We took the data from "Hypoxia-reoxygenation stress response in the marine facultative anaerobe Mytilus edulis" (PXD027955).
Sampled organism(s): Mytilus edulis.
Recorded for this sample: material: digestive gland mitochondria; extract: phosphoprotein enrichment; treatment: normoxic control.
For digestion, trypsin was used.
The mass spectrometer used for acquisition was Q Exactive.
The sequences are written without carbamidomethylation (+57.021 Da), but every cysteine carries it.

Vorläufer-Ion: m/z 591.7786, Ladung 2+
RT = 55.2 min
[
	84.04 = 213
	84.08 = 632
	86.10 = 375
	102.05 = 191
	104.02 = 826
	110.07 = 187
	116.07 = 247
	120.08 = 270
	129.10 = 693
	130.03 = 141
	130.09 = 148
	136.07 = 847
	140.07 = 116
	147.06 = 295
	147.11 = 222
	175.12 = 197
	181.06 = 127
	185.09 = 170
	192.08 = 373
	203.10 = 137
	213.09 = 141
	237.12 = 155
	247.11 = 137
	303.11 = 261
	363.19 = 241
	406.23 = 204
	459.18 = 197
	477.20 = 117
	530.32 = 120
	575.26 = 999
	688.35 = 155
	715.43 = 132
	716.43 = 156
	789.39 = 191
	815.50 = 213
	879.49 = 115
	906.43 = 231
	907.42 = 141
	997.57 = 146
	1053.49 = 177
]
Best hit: ETYTLPDSEK
Reliability: almost certain, 99%
PTMs: none
Formula: C51H79N11O21
Calculated mass: 1181.5452 Da
Precursor mass error: -2.2 ppm
Cleavages seen: 5 of 9
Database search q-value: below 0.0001
Source protein: PARP (MEDL_31155, A0A8S3S6V7)
Protein positions: 154-163
Species: Mytilus edulis
Assigned peaks:
[
	84.04 = 213 = E-H2O immonium
	84.08 = 632 = K-NH3 immonium
	86.10 = 375 = L/I immonium
	102.05 = 191 = a1
	104.02 = 826 = n/a
	110.07 = 187 = n/a
	116.07 = 247 = n/a
	120.08 = 270 = n/a
	129.10 = 693 = y1-H2O
	130.03 = 141 = n/a
	130.09 = 148 = y1-NH3
	136.07 = 847 = Y immonium
	140.07 = 116 = n/a
	147.06 = 295 = n/a
	147.11 = 222 = y1
	175.12 = 197 = n/a
	181.06 = 127 = n/a
	185.09 = 170 = n/a
	192.08 = 373 = n/a
	203.10 = 137 = a2
	213.09 = 141 = b2-H2O
	237.12 = 155 = n/a
	247.11 = 137 = n/a
	303.11 = 261 = n/a
	363.19 = 241 = y3
	406.23 = 204 = n/a
	459.18 = 197 = n/a
	477.20 = 117 = b4-H2O
	530.32 = 120 = n/a
	575.26 = 999 = y5
	688.35 = 155 = y6
	715.43 = 132 = n/a
	716.43 = 156 = n/a
	789.39 = 191 = y7
	815.50 = 213 = n/a
	879.49 = 115 = n/a
	906.43 = 231 = n/a
	907.42 = 141 = n/a
	997.57 = 146 = n/a
	1053.49 = 177 = n/a
]